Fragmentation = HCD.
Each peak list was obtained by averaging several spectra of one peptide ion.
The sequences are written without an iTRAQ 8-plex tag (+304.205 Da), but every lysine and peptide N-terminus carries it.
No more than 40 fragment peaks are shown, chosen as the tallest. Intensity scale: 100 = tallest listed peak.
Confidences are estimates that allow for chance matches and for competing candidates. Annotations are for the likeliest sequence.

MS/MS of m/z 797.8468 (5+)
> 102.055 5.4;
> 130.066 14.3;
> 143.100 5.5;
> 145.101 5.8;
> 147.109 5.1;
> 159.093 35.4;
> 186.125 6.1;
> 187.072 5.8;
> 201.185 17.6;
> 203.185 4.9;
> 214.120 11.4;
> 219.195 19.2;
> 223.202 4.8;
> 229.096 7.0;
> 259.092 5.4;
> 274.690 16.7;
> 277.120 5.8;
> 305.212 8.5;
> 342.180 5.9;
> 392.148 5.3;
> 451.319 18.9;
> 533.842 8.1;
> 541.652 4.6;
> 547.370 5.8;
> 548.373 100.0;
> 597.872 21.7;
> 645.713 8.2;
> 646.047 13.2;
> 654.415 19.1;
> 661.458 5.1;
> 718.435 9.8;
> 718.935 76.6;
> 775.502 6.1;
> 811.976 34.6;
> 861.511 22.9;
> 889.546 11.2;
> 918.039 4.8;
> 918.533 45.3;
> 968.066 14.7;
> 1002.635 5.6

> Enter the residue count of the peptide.
27 amino acid residues.

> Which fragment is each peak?
451.32 y1 +K; 548.37 y2 +P; 274.69 y2++; 661.46 y3 +L; 775.50 y4 +N; 889.55 y5 +N; 1002.64 y6 +I; 533.84 b4++; 597.87 b5++ +Q; 654.42 b6++ +I; 718.94 b7++ +E; 811.98 b8++ +W; 861.51 b9++ +V; 918.53 b10++ +N; 968.07 b11++ +V; 186.13 internal VN-CO; 187.07 internal GE; 214.12 internal VN; 229.10 internal NN; 277.12 internal EF; 342.18 internal INN; 392.15 internal FED; 102.06 imm(E); 159.09 imm(W); 305.21 cleaved tag

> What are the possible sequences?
{"KSLEQIEWVNVVGEFEDSTALINNLPK": "very high, 99%"}

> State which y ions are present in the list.
y1, y2, y3, y4, y5 and y6.

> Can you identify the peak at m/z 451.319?
The ion y1 gives the peak at m/z 451.319; it corresponds to the last residue (K), charge 1+.

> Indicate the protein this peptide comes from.
Transcriptional regulatory protein RcsB (rcsB, P0DMC7), residues 21 to 47.

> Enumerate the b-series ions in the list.
b4, b5, b6, b7, b8, b9, b10 and b11.